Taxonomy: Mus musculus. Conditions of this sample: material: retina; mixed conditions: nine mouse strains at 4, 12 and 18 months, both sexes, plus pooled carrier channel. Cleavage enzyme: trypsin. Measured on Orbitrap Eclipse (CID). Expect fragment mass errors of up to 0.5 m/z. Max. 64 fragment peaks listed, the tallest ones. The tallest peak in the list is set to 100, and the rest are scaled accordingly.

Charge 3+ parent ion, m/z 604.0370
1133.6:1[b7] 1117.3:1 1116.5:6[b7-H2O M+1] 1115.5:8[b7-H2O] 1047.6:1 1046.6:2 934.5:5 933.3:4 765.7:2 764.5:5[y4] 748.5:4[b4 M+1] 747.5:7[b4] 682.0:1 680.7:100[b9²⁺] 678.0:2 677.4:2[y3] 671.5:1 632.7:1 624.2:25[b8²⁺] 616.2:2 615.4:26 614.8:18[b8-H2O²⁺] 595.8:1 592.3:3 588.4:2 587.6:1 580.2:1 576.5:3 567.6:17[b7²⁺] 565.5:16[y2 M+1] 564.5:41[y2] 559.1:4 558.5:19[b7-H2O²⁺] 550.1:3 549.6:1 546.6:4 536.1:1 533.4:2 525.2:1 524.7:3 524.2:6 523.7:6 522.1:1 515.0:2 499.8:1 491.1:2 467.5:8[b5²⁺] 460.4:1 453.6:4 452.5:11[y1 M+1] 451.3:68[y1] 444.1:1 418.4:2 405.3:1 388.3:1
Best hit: [+304.2071]-VVEDWLSLLK[+304.2071] (99%)
Precursor error: -0.3 ppm
Explained intensity: 77%
Bond coverage: 6 of 9
Order not shown by the fragments: V1-D4